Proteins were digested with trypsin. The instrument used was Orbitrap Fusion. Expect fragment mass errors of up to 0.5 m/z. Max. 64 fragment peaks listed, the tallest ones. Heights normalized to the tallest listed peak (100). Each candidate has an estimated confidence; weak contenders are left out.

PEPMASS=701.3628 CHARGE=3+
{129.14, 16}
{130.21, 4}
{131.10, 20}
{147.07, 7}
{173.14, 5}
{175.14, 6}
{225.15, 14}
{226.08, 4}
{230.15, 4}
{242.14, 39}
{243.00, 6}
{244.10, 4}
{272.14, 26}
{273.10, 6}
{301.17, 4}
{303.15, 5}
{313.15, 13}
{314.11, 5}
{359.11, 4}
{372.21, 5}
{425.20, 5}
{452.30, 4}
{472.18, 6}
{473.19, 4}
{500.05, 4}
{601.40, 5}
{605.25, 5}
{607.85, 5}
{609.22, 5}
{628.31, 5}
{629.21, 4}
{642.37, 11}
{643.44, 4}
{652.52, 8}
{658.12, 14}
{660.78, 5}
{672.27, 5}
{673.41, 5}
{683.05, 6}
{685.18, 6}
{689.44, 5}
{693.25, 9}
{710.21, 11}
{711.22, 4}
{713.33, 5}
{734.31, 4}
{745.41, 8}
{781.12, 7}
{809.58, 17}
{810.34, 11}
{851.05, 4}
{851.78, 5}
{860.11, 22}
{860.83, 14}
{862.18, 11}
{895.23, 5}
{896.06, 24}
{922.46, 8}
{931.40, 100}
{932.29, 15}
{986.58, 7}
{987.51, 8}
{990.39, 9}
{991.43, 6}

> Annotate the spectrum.
931.40 [y19^2]; 242.14 [b2]; 860.11 [y17^2]; 809.58 [y16^2]; 129.14 [y1-H2O]; 225.15 [b2-NH3]; 313.15 [b3]; 710.21 [y13^2]; 990.39 [y9]; 922.46 [y19-NH3^2 or y19-H2O^2]; 745.41 [y14^2]; 147.07 [y1]; 991.43 [y9 isotope]; 713.33 [a9]; 605.25 [y6]; 303.15 [y3]; 734.31 [y7]

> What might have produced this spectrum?
LQAATGAAGEEIKQENSTGVK, 0.99

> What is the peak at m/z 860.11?
Peak m/z 860.11 -> y17^2: the last 17 residues (TGAAGEEIKQENSTGVK), charge 2+.